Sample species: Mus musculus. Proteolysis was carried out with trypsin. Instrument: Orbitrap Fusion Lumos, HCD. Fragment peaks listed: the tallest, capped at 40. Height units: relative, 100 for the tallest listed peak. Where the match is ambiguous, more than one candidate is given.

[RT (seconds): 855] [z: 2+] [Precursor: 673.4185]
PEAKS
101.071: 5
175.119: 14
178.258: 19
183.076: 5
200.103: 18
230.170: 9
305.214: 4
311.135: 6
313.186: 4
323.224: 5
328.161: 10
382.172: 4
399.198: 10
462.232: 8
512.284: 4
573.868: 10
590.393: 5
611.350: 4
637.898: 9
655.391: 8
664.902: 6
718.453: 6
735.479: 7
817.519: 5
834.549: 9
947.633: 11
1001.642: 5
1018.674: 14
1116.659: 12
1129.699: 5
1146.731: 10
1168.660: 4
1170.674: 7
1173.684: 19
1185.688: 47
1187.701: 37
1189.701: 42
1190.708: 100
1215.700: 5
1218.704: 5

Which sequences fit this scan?
AQQALVQK(+304.21)R (confidence 99%)

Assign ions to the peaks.
b2 = 200.103 | y6 = 1018.674 | y1 = 175.119 | y5 = 947.633 | b4 = 399.198 | y7 = 1146.731 | b3 = 328.161 | y7 2+ = 573.868 | y8 2+ = 637.898 | y4 = 834.549 | y3 = 735.479 | precursor-NH3 2+ = 664.902 | y3-NH3 = 718.453 | b3-NH3 = 311.135 | y7-NH3 = 1129.699 | imm(Q) = 101.071 | y4-NH3 = 817.519 | y6-NH3 = 1001.642 | y2-NH3 = 590.393 | b2-NH3 = 183.076 | intact tag = 305.214 | b5 = 512.284 | int. QAL = 313.186 | b4-NH3 = 382.172 | b6 = 611.350